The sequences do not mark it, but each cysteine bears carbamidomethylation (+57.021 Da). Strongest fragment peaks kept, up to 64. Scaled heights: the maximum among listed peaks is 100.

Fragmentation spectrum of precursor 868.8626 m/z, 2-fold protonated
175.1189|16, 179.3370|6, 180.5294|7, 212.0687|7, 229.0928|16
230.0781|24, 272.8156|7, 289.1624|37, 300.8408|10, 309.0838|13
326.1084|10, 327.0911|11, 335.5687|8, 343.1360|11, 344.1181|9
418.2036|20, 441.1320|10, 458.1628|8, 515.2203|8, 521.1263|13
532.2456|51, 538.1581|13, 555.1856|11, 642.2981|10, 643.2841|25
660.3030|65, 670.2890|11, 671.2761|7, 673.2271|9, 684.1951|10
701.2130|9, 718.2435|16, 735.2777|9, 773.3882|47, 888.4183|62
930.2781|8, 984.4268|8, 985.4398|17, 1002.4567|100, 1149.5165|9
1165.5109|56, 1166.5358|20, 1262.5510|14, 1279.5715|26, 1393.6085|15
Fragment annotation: y1 at 175.1189 | y2 at 289.1624 | y3 at 418.2036 | y4 at 532.2456 | y5 at 660.3030 | y6 at 773.3882 | y7 at 888.4183 | y8 at 1002.4567 | y9 at 1165.5109 | y10 at 1279.5715 | y11 at 1393.6085 | b2 at 230.0781 | b3 at 344.1181 | b4 at 458.1628 | b6 at 735.2777 | y4-NH3 at 515.2203 | y5-H2O at 642.2981 | y5-NH3 at 643.2841 | y8-NH3 at 985.4398 | y10-NH3 at 1262.5510 | b2-H2O at 212.0687 | b3-H2O at 326.1084 | b3-NH3 at 327.0911 | b4-NH3 at 441.1320 | b5-NH3 at 555.1856 | b6-NH3 at 718.2435 | internal-NN at 229.0928 | internal-NNN at 343.1360
Top hit: DNNNNYNDIQNENR, probability 0.99
Elemental formula: C67H101N25O30 | Calculated mass: 1735.7146 Da | Error: -2.3 ppm | Bonds covered: 12 of 13 | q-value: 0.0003 | Observed mass: 1735.711 Da

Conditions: The sample: organism: Plasmodium falciparum. The protein sample was treated with trypsin for digestion. Dissociation method: HCD.